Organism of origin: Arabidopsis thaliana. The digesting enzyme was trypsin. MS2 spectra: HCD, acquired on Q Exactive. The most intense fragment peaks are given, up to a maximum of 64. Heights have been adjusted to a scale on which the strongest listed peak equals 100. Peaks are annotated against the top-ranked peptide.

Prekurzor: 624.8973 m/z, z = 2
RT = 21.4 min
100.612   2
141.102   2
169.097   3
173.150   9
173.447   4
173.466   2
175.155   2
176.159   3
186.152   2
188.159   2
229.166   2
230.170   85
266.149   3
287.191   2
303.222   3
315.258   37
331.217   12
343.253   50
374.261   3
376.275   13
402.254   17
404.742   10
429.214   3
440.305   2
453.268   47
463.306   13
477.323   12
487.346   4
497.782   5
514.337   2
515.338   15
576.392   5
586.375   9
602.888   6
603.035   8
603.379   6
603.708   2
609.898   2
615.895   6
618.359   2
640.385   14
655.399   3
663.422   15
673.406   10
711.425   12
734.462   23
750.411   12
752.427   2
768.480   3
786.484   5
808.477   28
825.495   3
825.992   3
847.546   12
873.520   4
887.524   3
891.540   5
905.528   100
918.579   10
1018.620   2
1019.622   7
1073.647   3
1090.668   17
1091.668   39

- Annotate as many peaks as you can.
  y(1) +K[+229.1629] 376.275
y(2) +S 463.306
y(3) +L 576.392
y(4) +S 663.422
y(5) +A 734.462
y(6) +I 847.546
y(7) +A 918.579
b(1) +[+229.1629]-T 331.217
b(2) +A 402.254
b(3) +I 515.338
b(4) +A 586.375
b(5) +S 673.406
b(6) +L 786.484
b(7) +S 873.520
b(5)-H2O 655.399
b(6)-H2O 768.480
a(1) 303.222
a(2) 374.261
a(3) 487.346
p-H2O++ 615.895
intact tag 230.170

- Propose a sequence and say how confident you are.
  [+229.1629]-TAIASLSK[+229.1629] (confidence 0.99)
Probably co-isolated: [+229.1629]-IPPAYTK[+229.1629], charge 2, m/z 624.39; its peaks: b(2) 440.305, y(2) 477.323, y(3) 640.385, y(4) 711.425, y(5) 808.477, y(6) 905.528